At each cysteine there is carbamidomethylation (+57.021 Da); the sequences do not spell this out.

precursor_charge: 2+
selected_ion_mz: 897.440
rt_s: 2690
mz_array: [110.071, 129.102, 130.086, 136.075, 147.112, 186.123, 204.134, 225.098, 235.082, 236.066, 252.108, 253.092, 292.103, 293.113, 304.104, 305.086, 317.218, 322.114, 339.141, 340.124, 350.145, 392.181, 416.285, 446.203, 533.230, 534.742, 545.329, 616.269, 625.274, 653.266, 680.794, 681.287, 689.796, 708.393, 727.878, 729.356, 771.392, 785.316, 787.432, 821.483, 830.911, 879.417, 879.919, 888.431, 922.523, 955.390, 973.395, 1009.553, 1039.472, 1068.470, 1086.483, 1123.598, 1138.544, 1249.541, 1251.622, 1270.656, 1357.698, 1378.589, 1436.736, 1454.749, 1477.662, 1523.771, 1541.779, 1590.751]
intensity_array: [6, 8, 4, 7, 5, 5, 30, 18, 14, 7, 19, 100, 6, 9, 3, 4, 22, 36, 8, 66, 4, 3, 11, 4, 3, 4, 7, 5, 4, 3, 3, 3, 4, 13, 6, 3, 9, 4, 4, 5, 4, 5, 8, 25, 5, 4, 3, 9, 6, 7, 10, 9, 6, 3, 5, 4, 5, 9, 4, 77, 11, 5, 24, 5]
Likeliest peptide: N(deam)HSPSFNSTIYEVIGK
P(correct): 99%
Lower-ranked matches: n/a
Mods: deamidation on N1
Formula: C80H120N20O27
Calculated monoisotopic mass: 1792.8632 Da
Protein match: Natural killer cell receptor 2B4 (CD244, Q9BZW8)
Protein positions: 332-347
Observed mass: 1792.865 Da
Order not fixed by the main ion series: N1-H2
Annotation: 110.07 -> imm(H), 129.10 -> y1-H2O, 130.09 -> y1-NH3, 136.08 -> imm(Y), 147.11 -> y1, 186.12 -> y2-H2O, 204.13 -> y2, 225.10 -> a2, 235.08 -> b2-H2O, 236.07 -> b2-NH3, 253.09 -> b2, 293.11 -> int YE, 317.22 -> y3, 322.11 -> b3-H2O, 340.12 -> b3, 392.18 -> int YEV, 416.29 -> y4, 446.20 -> int PSFN, 534.74 -> b10-H2O++, 545.33 -> y5, 616.27 -> b11-H2O++, 625.27 -> b11++, 653.27 -> b6-H2O, 680.79 -> b12-H2O++, 681.29 -> b12-NH3++, 689.80 -> b12++, 708.39 -> y6, 727.88 -> y13++, 771.39 -> y14++, 785.32 -> b7, 830.91 -> y15-H2O++, 888.43 -> parent-H2O++, 922.52 -> y8, 955.39 -> b9-H2O, 973.40 -> b9, 1009.55 -> y9, 1068.47 -> b10-H2O, 1086.48 -> b10, 1123.60 -> y10, 1249.54 -> b11, 1270.66 -> y11, 1357.70 -> y12, 1378.59 -> b12, 1436.74 -> y13-H2O, 1454.75 -> y13, 1477.66 -> b13, 1523.77 -> y14-H2O, 1541.78 -> y14, 1590.75 -> b14

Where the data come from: Organism of origin: Homo sapiens. Peptides were produced with trypsin as the protease. Fragmented using HCD.